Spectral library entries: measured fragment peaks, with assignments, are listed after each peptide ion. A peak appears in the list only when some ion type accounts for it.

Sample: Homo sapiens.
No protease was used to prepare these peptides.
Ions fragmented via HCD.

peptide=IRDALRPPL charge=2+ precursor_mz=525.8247
132.102 | 1467 [y1]
229.155 | 1820 [y2]
253.166 | 2320 [b2-NH3]
270.192 | 2201 [b2]
326.209 | 6874 [y3]
363.224 | 2105 [b6++]
385.216 | 1578 [b3]
403.237 | 1810 [b7-NH3++]
469.283 | 10000 [y8++]
516.821 | 2796 [precursor-H2O++]
517.314 | 3257 [precursor-NH3++]
666.432 | 2906 [y6]
781.459 | 5357 [y7]
920.531 | 2164 [y8-NH3]
ID confidence: confident, 99%

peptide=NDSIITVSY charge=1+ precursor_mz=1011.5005
230.078 | 8380 [b2]
269.114 | 1355 [y2]
288.155 | 622 [internal TVS]
289.115 | 652 [a3]
296.200 | 1032 [internal SII-H2O]
298.142 | 1628 [internal DSI-H2O]
314.208 | 760 [internal SII]
316.151 | 634 [internal DSI]
317.109 | 6405 [b3]
402.202 | 939 [a4]
412.182 | 10000 [b4-H2O]
413.174 | 663 [b4-NH3]
430.195 | 4306 [b4]
626.311 | 777 [b6-H2O]
644.331 | 623 [b6]
ID confidence: confident, 99%

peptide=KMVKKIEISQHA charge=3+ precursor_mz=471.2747
110.072 | 10000 [immonium H]
227.114 | 5134 [y2]
442.207 | 1958 [y4]
465.605 | 2411 [precursor-NH3+++]
487.309 | 955 [b4]
527.310 | 1402 [y9++]
555.293 | 2935 [y5]
576.847 | 1826 [y10++]
584.848 | 1043 [b10-NH3++]
593.351 | 1198 [b10++]
642.367 | 2784 [y11++]
667.309 | 1036 [y6-NH3]
684.332 | 3586 [y6]
797.419 | 2753 [y7]
925.524 | 987 [y8]
1053.624 | 978 [y9]
ID confidence: confident, 99%

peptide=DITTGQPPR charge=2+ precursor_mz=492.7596
175.119 | 948 [y1]
201.124 | 10000 [a2]
229.118 | 1944 [b2]
312.156 | 577 [b3-H2O]
323.170 | 3948 [internal QPP]
352.201 | 1011 [y3-NH3]
369.225 | 3223 [y3]
497.288 | 374 [y4]
554.304 | 3948 [y5]
655.356 | 3891 [y6]
756.400 | 9431 [y7]
ID confidence: confident, 99%

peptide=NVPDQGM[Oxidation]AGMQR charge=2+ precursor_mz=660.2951
175.120 | 1548 [y1]
186.124 | 8614 [a2]
214.121 | 1564 [b2]
447.706 | 803 [y8++]
491.247 | 1325 [y4]
521.746 | 2907 [y10-CH4SO++]
544.744 | 1181 [y10-H2O++]
545.233 | 1243 [y10-NH3++]
553.739 | 10000 [y10++]
562.279 | 1202 [y5]
611.289 | 3060 [b6]
702.337 | 1489 [y7-CH4SO]
766.336 | 3100 [y7]
830.399 | 1373 [y8-CH4SO]
894.405 | 3108 [y8]
1009.430 | 2409 [y9]
1042.477 | 5646 [y10-CH4SO]
1106.473 | 6732 [y10]
ID confidence: confident, 98%

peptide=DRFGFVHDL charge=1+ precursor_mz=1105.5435
110.071 | 1051 [immonium H]
237.136 | 579 [internal VH]
253.092 | 1692 [internal HD]
272.134 | 883 [b2]
352.161 | 853 [internal FGF]
384.188 | 4344 [y3]
459.194 | 1689 [b4-NH3]
483.252 | 641 [y4]
595.296 | 894 [a5]
606.265 | 2092 [b5-NH3]
623.293 | 930 [b5]
694.366 | 1084 [a6]
705.335 | 768 [b6-NH3]
722.351 | 1183 [b6]
834.401 | 889 [y7]
842.386 | 1590 [b7-NH3]
859.412 | 3672 [b7]
957.422 | 1948 [b8-NH3]
974.447 | 10000 [b8]
990.521 | 7735 [y8]
1088.516 | 5393 [precursor-NH3]
ID confidence: confident, 99%